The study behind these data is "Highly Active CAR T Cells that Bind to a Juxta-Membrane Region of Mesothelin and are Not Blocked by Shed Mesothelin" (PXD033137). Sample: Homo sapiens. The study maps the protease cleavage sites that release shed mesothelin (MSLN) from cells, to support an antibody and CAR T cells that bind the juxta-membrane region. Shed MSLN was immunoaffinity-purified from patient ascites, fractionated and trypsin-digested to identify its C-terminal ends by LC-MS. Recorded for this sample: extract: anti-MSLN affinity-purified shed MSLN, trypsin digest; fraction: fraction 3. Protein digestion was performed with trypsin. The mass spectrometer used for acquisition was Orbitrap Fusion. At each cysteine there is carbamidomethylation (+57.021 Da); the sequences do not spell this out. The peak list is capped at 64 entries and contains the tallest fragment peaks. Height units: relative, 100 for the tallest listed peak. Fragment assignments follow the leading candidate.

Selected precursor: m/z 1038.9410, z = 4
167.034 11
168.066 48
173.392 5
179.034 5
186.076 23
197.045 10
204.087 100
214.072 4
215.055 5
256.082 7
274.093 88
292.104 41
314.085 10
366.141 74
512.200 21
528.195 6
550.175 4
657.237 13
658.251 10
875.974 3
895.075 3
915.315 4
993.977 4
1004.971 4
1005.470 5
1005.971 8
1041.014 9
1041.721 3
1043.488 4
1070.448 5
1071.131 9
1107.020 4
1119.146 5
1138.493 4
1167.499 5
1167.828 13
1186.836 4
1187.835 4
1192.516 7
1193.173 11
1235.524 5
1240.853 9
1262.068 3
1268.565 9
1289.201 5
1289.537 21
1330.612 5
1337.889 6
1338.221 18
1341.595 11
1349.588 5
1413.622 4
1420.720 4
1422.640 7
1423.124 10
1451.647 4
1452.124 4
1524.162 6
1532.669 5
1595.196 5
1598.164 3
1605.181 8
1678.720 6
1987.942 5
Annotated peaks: none
Assignment: unknown
Neutral mass: 4151.735 Da